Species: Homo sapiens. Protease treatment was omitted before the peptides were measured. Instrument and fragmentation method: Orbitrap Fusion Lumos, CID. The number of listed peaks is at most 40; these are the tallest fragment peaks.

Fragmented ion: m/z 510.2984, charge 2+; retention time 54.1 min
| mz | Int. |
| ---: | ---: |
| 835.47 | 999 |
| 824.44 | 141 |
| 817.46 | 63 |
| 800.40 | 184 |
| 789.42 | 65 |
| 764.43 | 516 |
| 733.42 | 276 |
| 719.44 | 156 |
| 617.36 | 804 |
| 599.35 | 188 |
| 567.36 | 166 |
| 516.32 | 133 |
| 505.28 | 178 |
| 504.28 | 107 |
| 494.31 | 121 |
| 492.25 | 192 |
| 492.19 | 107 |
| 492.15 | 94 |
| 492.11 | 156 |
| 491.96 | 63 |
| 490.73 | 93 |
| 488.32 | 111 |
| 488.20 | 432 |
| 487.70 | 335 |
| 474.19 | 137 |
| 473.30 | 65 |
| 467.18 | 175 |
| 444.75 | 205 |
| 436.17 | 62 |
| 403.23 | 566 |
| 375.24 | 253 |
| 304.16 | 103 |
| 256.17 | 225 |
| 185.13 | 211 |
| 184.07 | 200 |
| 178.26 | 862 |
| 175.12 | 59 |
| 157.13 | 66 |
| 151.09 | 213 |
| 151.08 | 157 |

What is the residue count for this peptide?
Number of residues: 9.

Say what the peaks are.
175.12 y1 +R, 304.16 y2 +E, 504.28 y4 +TV, 764.43 y6 +FL, 835.47 y7 +A, 185.13 b2 +LA, 256.17 b3 +A, 403.23 b4 +F, 516.32 b5 +L, 617.36 b6 +T, 817.46 y7-H2O, 444.75 y8-H2O^2+, 599.35 b6-H2O, 157.13 a2, 375.24 a4, 488.32 a5

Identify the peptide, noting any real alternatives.
LAAFLTVER [very high, 99%]